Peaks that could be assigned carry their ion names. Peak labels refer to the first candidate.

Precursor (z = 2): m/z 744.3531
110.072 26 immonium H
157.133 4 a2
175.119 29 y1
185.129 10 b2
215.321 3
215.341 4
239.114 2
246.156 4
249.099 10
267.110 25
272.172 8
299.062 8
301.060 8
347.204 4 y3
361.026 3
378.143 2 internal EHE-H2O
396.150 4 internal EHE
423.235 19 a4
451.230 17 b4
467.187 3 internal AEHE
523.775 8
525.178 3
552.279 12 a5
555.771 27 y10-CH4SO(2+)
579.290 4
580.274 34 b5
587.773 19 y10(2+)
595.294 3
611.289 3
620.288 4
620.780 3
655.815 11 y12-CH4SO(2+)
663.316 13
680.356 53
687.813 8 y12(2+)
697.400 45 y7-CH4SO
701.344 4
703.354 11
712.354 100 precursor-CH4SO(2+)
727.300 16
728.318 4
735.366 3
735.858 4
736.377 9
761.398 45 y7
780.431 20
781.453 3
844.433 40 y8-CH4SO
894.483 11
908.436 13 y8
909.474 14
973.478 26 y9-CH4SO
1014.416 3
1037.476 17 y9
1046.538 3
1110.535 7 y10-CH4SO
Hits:
1. LAEHEM[Oxidation]PGLM[Oxidation]ATR - almost certain
PTMs: oxidation on M6 and oxidation on M10; Intensity explained: 65%; Cleavages seen: 8 of 12; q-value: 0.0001; Taxon: Frankia alni; Order taken from the database: P7-M10, A11-T12

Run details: The sample was sourced from Frankia alni ACN14a. Sample conditions: strain: ACN14a. The digesting enzyme was trypsin. Mass spectrometer used: Q Exactive.